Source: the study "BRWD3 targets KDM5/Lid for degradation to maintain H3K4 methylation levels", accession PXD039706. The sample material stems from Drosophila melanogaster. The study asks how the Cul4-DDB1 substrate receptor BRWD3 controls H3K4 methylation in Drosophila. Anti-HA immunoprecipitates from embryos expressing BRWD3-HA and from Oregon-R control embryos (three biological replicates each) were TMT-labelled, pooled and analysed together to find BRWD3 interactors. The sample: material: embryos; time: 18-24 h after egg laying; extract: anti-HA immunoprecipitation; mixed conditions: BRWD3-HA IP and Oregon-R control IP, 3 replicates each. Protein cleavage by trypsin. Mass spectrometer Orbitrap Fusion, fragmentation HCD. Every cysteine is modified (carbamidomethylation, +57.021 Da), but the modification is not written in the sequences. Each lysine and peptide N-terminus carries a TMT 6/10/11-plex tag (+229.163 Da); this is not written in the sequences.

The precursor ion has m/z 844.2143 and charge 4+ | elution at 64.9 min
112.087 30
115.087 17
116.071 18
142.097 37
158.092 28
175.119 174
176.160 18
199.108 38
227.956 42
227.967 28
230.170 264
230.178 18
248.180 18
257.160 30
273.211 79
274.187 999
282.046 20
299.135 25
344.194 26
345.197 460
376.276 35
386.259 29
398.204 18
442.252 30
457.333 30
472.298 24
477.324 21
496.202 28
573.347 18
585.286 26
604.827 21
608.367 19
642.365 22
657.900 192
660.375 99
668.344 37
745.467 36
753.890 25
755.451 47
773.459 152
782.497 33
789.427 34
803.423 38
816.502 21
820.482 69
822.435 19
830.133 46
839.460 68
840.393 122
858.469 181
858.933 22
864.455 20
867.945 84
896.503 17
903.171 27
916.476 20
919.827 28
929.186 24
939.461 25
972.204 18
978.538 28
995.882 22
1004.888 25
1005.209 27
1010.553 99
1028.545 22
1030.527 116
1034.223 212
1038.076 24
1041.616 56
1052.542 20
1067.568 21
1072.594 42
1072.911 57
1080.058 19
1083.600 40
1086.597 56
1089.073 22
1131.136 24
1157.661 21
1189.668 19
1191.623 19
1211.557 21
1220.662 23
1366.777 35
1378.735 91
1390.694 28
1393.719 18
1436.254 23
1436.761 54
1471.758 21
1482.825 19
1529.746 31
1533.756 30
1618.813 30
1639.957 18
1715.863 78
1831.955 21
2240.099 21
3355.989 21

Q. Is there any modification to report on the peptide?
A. Modifications to report: none.

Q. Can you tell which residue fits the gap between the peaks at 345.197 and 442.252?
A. Observed 97.055, residue mass 97.053, matched to proline (P).

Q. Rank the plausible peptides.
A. DPPEGDVIRPSNVEPIDVKPTVTADVR (firm, 99%)

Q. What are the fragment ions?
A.
112.087: R-17 immonium
158.092: y1-17
175.119: y1
199.108: internal PT
230.170: whole tag
257.160: y2-17
274.187: y2
299.135: internal PSN
345.197: b1
398.204: internal PSNV
442.252: b2
457.333: internal VK
496.202: internal PPEGD
585.286: internal PTVTAD
604.827: b9^2
608.367: y9^2
657.900: y10^2
668.344: b4
753.890: b12^2
782.497: internal PIDVK
803.423: b13^2
820.482: y13^2
839.460: b19^3
840.393: b6
858.469: y8
858.933: b14-18^2
867.945: b14^2
916.476: b15^2
939.461: b7
972.204: b23^3
995.882: b24^3
1010.553: y26^3
1030.527: b17^2
1034.223: b25^3
1052.542: b8
1080.058: b18^2
1083.600: y18^2
1191.623: b9-17
1639.957: y13